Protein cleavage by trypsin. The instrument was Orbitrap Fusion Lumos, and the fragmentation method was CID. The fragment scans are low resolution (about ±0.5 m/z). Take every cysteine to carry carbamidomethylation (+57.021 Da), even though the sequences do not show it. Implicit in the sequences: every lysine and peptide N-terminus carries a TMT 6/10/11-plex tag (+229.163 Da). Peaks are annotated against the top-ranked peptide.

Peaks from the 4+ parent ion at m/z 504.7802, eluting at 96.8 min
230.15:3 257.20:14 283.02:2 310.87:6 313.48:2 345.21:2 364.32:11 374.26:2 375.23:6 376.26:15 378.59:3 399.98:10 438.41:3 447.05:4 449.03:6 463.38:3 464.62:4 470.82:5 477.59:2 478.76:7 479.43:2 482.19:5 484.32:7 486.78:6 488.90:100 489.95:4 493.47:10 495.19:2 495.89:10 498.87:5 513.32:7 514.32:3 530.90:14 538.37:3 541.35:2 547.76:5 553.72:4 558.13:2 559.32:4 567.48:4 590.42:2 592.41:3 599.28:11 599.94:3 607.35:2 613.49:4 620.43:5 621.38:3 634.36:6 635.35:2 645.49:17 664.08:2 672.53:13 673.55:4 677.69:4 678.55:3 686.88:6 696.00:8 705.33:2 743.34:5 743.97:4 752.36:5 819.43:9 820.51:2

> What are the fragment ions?
y1 +K at 376.26, y2 +H at 513.32, y2++ at 257.20, y4++ +TL at 364.32, y7++ +AM(ox)D at 530.90, y8++ +H at 599.28, y8+++ at 399.98, b1 +D at 345.21, b3 +IT at 559.32, b4 +L at 672.53, b5 +F at 819.43, b9++ at 645.49, b4 iso1 at 673.55, b5 iso1 at 820.51

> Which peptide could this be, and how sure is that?
DITLFHAM(ox)DTLHK - confident, 99%

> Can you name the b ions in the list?
b1, b3, b4, b5 and b9.

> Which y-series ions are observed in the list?
y1, y2, y4, y7 and y8.

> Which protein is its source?
Metastasis-associated protein MTA1 (MTA1, Q13330), residues 248 to 260.